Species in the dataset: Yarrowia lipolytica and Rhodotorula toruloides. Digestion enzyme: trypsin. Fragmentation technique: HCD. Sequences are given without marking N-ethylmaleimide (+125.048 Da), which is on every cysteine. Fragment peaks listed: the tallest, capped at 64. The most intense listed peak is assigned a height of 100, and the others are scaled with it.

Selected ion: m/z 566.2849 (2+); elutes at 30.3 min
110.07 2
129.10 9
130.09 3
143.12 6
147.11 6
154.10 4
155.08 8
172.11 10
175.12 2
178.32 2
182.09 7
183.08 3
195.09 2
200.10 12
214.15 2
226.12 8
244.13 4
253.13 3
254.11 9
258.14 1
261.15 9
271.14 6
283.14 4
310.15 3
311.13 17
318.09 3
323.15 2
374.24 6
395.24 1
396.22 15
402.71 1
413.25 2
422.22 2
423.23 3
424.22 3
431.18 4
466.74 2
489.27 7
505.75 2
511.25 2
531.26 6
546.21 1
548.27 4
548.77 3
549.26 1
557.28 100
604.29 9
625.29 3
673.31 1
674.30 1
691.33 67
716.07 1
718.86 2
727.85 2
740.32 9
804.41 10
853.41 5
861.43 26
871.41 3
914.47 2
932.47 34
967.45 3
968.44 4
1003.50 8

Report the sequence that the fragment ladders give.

From precursor m/z 566.2849 and charge 2+, the neutral mass comes to 1130.555 Da.

y ions in order from the C-terminus, measured from water plus a proton (19.018):
y1 147.11: +128.09 = K
y2 261.15: +114.04 = N
y3 374.24: +113.09 = L/I
y4 489.27: +115.03 = D
y5 604.29: +115.02 = D
y6 691.33: +87.04 = S
y7 804.41: +113.08 = L/I
y8 861.43: +57.02 = G
y9 932.47: +71.04 = A
y10 1003.50: +71.03 = A
Whole peptide (MH+) minus the last y ion: 128.06 = Q

Start at 1.007 (a proton) and follow the b series from the N-terminus:
b2 200.10: +199.09 = maybe A + Q; order not shown
b3 271.14: +71.04 = A
b(n) 871.41: +600.27 = a gap, not read here
Step from the final b ion to the whole peptide (MH+ - H2O): 242.14 = maybe E + L/I, or K + N; order not shown

matched_peptide = QAAGISDDLNK; calculated_mass = 1130.557 Da. The steps do not tell L from I, so the letters chosen there are not shown by the ladders.

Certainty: 99%
Peaks accounted for: 129.10: y1-H2O | 130.09: y1-NH3 | 147.11: y1 | 172.11: a2 | 182.09: b2-H2O | 183.08: b2-NH3 | 200.10: b2 | 244.13: y2-NH3 | 253.13: b3-H2O | 254.11: b3-NH3 | 258.14: int GIS | 261.15: y2 | 271.14: b3 | 310.15: b4-H2O | 311.13: b4-NH3 | 318.09: int SDD | 374.24: y3 | 402.71: y7^2+ | 422.22: y8-H2O^2+ | 423.23: b5-H2O | 424.22: b5-NH3 | 431.18: int ISDD | 466.74: y9^2+ | 489.27: y4 | 511.25: b6-NH3 | 557.28: p-H2O^2+ | 604.29: y5 | 625.29: b7-H2O | 673.31: y6-H2O | 674.30: y6-NH3 | 691.33: y6 | 740.32: b8-H2O | 804.41: y7 | 853.41: b9-H2O | 861.43: y8 | 871.41: b9 | 932.47: y9 | 967.45: b10-H2O | 968.44: b10-NH3 | 1003.50: y10